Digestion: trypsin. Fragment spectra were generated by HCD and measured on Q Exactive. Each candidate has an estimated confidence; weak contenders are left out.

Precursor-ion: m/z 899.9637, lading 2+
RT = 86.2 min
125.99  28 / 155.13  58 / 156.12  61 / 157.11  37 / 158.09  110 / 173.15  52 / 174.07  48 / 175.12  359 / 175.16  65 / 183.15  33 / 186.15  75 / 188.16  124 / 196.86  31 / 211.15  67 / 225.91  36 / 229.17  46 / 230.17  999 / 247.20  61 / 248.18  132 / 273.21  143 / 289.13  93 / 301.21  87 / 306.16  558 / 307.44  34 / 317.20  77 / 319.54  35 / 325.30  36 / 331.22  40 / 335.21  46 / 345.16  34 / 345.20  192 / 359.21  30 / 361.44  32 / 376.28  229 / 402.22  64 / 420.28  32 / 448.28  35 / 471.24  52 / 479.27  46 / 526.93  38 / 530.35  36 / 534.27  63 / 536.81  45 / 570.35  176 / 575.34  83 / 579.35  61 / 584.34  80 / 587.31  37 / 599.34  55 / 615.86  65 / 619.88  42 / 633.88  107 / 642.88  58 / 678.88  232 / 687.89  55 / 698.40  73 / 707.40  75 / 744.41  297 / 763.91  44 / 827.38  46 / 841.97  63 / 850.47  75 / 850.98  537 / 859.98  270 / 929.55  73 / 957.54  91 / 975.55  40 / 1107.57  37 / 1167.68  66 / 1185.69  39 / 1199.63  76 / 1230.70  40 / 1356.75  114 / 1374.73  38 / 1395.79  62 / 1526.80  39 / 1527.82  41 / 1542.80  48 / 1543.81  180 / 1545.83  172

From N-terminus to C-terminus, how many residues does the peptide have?
11 residues.

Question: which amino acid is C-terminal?
Arginine, i.e. R.

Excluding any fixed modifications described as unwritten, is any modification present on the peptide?
Yes; a TMT 6/10/11-plex tag on the N-terminus, phosphorylation on S3 and a TMT 6/10/11-plex tag on K4.

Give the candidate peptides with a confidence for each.
[TMT6plex]-DGS[Phospho]K[TMT6plex]EPIVEMR
Conf.: 99%

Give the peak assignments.
y1-H2O (157.11), y1-NH3 (158.09), y1 (175.12), internal PI-CO (183.15), internal PI (211.15), cleaved tag (230.17), y2-NH3 (289.13), y2 (306.16), a1 (317.20), b1 (345.20), b2 (402.22), b3-H3PO4 (471.24), b5-H3PO4(2+) (479.27), y4 (534.27), b7-H3PO4(2+) (584.34), y8(2+) (615.86), b8-H3PO4(2+) (633.88), y10-H3PO4(2+) (678.88), b9-H3PO4(2+) (698.40), y6 (744.41), p-H3PO4(2+) (850.98), b5-H3PO4 (957.54), b7-H3PO4 (1167.68), y8 (1230.70), y10-H3PO4 (1356.75), b9-H3PO4 (1395.79)

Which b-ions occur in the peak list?
b1 and b2.

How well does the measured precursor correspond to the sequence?
Since the calculated m/z is 899.9624, the error works out to +1.5 ppm.